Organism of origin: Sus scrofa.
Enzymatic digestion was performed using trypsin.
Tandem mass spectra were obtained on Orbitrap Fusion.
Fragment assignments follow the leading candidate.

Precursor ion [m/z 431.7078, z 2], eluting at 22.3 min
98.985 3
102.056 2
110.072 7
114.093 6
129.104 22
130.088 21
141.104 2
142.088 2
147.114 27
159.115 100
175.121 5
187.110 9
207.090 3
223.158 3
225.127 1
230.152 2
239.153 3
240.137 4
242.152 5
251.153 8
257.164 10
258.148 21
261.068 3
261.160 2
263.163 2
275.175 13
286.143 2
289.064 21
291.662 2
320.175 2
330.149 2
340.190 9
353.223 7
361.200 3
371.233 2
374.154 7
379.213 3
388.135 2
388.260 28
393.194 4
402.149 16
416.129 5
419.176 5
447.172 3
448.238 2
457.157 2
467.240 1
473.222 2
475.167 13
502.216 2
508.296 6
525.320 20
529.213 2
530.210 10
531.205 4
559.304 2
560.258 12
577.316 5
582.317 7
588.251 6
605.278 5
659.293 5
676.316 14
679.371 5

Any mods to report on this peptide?
Yes, list trioxidation on C3.

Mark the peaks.
159.115 a2, 388.260 y3, 147.114 y1, 129.104 y1-H2O, 289.064 int. C[Trioxidation]H, 258.148 y2-NH3, 130.088 y1-NH3, 525.320 y4, 402.149 int. C[Trioxidation]HL, 676.316 y5, 475.167 b4, 275.175 y2, 560.258 a5, 257.164 y2-H2O, 530.210 int. C[Trioxidation]HLQ, 187.110 b2, 251.153 int. HL, 110.072 imm. H, 588.251 b5, 508.296 y4-NH3, 659.293 y5-NH3, 242.152 int. LQ, 261.068 int. C[Trioxidation]H-CO, 379.213 int. HLQ, 223.158 int. HL-CO, 447.172 a4, 388.135 int. VC[Trioxidation]H, 263.163 y4++, 371.233 y3-NH3, 330.149 y5-NH3++, 457.157 b4-H2O

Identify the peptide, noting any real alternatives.
SVC[Trioxidation]HLQK
Match confidence: 0.90
Also possible: nothing close

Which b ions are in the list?
b2, b4 and b5.

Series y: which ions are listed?
y1, y2, y3, y4 and y5.